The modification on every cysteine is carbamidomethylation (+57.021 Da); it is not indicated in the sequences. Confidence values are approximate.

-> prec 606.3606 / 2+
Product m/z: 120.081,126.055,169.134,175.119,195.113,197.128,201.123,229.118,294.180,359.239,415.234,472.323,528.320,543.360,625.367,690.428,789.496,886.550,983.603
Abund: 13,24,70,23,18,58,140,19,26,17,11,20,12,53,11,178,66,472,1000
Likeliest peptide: DIPPVFAIIAR
Match confidence: 50%
Not ruled out: DLPPVFAIIAR, probability 50%
Leucine and isoleucine cannot be told apart here.
Observed mass: 1210.707 Da
Fragment assignments, taking the likeliest candidate: y1 +R 175.119; y3 +IA 359.239; y4 +I 472.323; y5 +A 543.360; y6 +F 690.428; y7 +V 789.496; y8 +P 886.550; y9 +P 983.603; b2 +DI 229.118; a2 201.123; int. PV-CO 169.134; int. PP 195.113; int. PV 197.128; int. PPV 294.180; int. PVFA 415.234; int. PVFAI 528.320; int. PPVFAI 625.367; imm(F) 120.081

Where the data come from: This sample is of Danio rerio origin. Experimental condition: material: larval heads. Proteins were subjected to digestion with trypsin. MS used: Q Exactive. Processing: isotope clusters collapsed and converted to charge 1; other peaks left as measured.